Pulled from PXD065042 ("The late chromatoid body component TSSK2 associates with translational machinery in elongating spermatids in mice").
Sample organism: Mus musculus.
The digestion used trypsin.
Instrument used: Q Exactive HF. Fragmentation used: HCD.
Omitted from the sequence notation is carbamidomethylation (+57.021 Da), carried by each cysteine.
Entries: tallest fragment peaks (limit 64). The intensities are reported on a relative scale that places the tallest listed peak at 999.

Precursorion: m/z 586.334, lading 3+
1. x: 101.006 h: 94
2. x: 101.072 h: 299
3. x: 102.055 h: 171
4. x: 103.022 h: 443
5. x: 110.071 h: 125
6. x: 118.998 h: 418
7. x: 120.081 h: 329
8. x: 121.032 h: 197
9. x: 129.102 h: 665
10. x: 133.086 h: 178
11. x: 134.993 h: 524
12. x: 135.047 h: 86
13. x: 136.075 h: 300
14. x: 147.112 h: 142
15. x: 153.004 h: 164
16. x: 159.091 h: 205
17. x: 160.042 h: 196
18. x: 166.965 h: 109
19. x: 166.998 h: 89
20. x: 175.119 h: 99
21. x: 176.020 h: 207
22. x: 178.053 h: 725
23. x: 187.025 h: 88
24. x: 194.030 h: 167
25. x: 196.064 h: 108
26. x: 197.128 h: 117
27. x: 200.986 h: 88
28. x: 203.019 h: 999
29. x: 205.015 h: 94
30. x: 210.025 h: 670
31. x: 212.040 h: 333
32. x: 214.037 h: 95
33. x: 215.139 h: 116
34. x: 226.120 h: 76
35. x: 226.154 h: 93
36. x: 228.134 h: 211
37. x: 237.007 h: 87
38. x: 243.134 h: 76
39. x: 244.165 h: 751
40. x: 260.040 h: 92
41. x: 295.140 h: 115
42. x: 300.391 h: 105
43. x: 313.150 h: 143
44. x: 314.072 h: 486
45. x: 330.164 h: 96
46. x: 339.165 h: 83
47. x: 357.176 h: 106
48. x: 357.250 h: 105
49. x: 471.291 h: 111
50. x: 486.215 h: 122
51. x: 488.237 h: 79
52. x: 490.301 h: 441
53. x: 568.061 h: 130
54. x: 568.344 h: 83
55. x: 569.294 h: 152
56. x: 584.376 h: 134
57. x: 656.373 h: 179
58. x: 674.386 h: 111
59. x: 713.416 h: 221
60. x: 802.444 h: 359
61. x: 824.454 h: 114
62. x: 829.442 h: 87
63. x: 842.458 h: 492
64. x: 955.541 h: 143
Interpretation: KTLFPSQIEELNLPK
Confidence: 99%
Bond coverage: 10 of 14
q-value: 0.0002
Precursor neutral mass: 1755.980 Da
Order not shown by the fragments: K1-F4, P5-S6
Fragment annotation: 101.072 immonium Q; 102.055 immonium E; 120.081 immonium F; 129.102 y1-H2O; 147.112 y1; 226.154 y2-H2O; 244.165 y2; 295.140 int(PSQ-H2O); 313.150 int(PSQ); 339.165 int(ELN-H2O); 357.176 int(ELN); 357.250 y3; 471.291 y4; 486.215 int(EELN); 490.301 b4; 584.376 y5; 656.373 b6-H2O; 674.386 b6; 713.416 y6; 802.444 b7; 824.454 y7-H2O; 842.458 y7; 955.541 y8